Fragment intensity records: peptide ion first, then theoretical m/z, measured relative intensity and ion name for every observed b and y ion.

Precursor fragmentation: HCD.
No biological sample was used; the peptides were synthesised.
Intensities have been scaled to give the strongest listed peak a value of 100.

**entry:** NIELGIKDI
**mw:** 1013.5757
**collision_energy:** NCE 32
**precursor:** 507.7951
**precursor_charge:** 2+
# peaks
132.102 : 10% [y1]
228.134 : 78% [b2]
247.129 : 69% [y2]
357.177 : 47% [b3]
375.224 : 100% [y3]
442.248 : 2% [b8++]
450.774 : 1% [y8++]
470.261 : 3% [b4]
488.308 : 12% [y4]
545.329 : 53% [y5]
658.413 : 48% [y6]
787.456 : 89% [y7]
883.488 : 7% [b8]
900.540 : 2% [y8]

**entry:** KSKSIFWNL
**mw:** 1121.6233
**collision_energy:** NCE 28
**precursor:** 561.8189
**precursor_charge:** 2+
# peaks
132.102 : 20% [y1]
216.134 : 9% [b2]
246.145 : 62% [y2]
344.229 : 10% [b3]
432.224 : 20% [y3]
439.250 : 25% [b7++]
496.272 : 53% [b8++]
544.345 : 30% [b5]
579.293 : 11% [y4]
691.414 : 49% [b6]
877.493 : 100% [b7]
907.504 : 7% [y7]
991.536 : 25% [b8]
994.536 : 26% [y8]

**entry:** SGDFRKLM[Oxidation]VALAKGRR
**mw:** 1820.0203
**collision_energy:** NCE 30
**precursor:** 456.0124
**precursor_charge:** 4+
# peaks
145.061 : 25% [b2]
260.088 : 12% [b3]
386.251 : 25% [y7++]
402.722 : 25% [b7++]
435.785 : 50% [y8++]
509.303 : 25% [y9++]
521.321 : 75% [y13+++]
559.663 : 75% [y14+++]
578.670 : 100% [y15+++]

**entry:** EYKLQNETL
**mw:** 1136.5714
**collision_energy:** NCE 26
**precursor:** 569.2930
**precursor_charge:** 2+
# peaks
132.102 : 57% [y1]
233.150 : 100% [y2]
293.113 : 9% [b2]
362.192 : 5% [y3]
421.208 : 5% [b3]
453.222 : 9% [b7++]
476.235 : 12% [y4]
503.746 : 10% [b8++]
534.292 : 10% [b4]
604.294 : 4% [y5]
662.351 : 21% [b5]
717.378 : 7% [y6]
776.394 : 9% [b6]
845.473 : 35% [y7]
905.436 : 37% [b7]
1006.484 : 15% [b8]
1008.536 : 3% [y8]

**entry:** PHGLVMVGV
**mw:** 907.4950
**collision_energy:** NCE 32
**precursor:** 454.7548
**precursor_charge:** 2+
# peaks
118.086 : 38% [y1]
175.108 : 86% [y2]
235.119 : 31% [b2]
274.176 : 10% [y3]
292.140 : 17% [b3]
318.170 : 2% [b6++]
405.217 : 32% [y4]
406.228 : 6% [y8++]
504.293 : 72% [b5]
635.333 : 100% [b6]
734.402 : 16% [b7]
791.423 : 12% [b8]